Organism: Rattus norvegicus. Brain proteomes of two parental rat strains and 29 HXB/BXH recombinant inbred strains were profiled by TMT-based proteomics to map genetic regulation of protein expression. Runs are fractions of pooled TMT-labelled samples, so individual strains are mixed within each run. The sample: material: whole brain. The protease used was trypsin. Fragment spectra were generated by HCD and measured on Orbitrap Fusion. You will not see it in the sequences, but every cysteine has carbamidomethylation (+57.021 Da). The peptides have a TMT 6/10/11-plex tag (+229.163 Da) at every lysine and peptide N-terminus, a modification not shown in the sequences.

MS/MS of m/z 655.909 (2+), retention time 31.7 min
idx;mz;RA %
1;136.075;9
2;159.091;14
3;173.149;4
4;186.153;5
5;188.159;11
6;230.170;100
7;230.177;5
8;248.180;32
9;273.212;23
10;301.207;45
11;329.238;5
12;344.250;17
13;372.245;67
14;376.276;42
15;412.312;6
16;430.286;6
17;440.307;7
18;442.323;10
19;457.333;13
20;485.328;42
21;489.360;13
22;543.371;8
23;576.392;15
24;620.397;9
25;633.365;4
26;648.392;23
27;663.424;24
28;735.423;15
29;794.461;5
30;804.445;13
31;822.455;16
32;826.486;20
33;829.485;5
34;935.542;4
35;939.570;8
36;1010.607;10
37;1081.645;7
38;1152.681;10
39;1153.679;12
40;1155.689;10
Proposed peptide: AALYSSIK (99%)
Mods: only the fixed ones
Elemental formula: C55[13C]8H105N11[15N]2O16
Theoretical neutral mass: 1309.8011 Da
Intensity explained: 77%
Cleavages seen: 7 of 7
Protein match: Pleckstrin and Sec7 domain containing (Psd, A0A8I6GKK2)
Organism: Rattus norvegicus
Measured neutral mass: 1309.803 Da
Matched peaks: {"376.28": "y1", "489.36": "y2", "576.39": "y3", "663.42": "y4", "826.49": "y5", "939.57": "y6", "1010.61": "y7", "301.21": "b1", "372.25": "b2", "485.33": "b3", "648.39": "b4", "735.42": "b5", "822.46": "b6", "935.54": "b7", "804.45": "b6-H2O", "273.21": "a1", "344.25": "a2", "457.33": "a3", "620.40": "a4", "794.46": "a6", "136.08": "imm. Y", "230.17": "cleaved tag"}